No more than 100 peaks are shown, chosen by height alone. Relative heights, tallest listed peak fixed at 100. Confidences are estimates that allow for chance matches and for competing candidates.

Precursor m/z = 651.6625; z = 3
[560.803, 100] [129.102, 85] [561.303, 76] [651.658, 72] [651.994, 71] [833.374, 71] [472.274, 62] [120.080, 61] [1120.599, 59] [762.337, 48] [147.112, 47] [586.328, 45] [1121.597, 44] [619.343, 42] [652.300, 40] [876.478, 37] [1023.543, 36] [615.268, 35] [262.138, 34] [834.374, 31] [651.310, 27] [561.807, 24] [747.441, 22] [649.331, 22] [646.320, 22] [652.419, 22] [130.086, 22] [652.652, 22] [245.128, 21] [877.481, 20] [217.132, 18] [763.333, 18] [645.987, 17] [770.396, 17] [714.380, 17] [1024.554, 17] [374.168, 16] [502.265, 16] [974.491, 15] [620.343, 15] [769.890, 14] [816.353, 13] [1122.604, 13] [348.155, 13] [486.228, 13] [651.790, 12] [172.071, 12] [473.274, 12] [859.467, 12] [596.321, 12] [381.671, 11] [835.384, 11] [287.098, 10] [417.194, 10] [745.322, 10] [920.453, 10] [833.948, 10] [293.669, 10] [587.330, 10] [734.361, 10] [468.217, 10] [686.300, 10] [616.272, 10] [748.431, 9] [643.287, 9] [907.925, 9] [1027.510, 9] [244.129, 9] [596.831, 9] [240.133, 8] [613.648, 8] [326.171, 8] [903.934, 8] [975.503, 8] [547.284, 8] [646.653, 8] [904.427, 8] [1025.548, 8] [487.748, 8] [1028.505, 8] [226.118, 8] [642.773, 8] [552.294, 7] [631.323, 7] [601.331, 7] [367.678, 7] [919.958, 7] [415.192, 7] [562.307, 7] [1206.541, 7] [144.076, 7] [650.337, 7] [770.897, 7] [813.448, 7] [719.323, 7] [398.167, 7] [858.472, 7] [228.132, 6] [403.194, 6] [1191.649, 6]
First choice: NGDKAEFAPFEKFPLDK [0.99]
Molecular formula: C91H133N21O27
Theoretical neutral mass: 1951.9680 Da
Backbone bonds with an ion: 15 of 16
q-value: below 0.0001
Precursor neutral mass: 1951.966 Da
Order taken from the database: P14-L15
Labelled peaks: 560.803 y9 2+ | 129.102 y1-H2O | 561.303 y9 2+ isotope | 651.658 parent 3+ | 651.994 parent 3+ isotope | 833.374 b8 | 472.274 y4 | 120.080 Imm-F | 1120.599 y9 | 762.337 b7 | 147.112 y1 | 1121.597 y9 isotope | 619.343 y5 | 876.478 y7 | 1023.543 y8 | 615.268 b6 | 262.138 y2 | 834.374 b8 isotope | 561.807 y9 2+ 2nd isotope | 747.441 y6 | 649.331 internal PFEKF | 646.320 parent-NH3 3+ isotope | 130.086 y1-NH3 | 245.128 internal PF | 877.481 y7 isotope | 217.132 internal PF-CO | 763.333 b7 isotope | 645.987 parent-NH3 3+ | 770.396 y13 2+ isotope | 1024.554 y8 isotope | 374.168 internal PFE | 502.265 internal PFEK | 620.343 y5 isotope | 769.890 y13 2+ | 816.353 b8-NH3 | 1122.604 y9 2nd isotope | 348.155 internal AEF | 486.228 b5 | 172.071 b2 | 473.274 y4 isotope | 596.321 y10 2+ | 381.671 b7 2+ | 835.384 b8 2nd isotope | 287.098 b3 | 417.194 b8 2+ | 745.322 b7-NH3 | 920.453 y16 2+ isotope | 833.948 y14 2+ | 468.217 b5-H2O | 616.272 b6 isotope | 244.129 y2-H2O | 613.648 y16 3+ | 326.171 internal PLD | 903.934 b16 2+ | 646.653 parent-NH3 3+ 2nd isotope | 552.294 y9-NH3 2+ | 601.331 y5-H2O | 919.958 y16 2+ | 415.192 b4 | 562.307 y9 2+ 3rd isotope | 1206.541 b11 | 144.076 a2 | 650.337 internal PFEKF isotope | 770.897 y13 2+ 2nd isotope | 398.167 b4-NH3 | 858.472 y7-H2O | 1191.649 y10

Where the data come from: The sample comes from Caenorhabditis elegans. The peptides result from digestion with trypsin. Fragmentation: HCD; instrument: Orbitrap Exploris 480.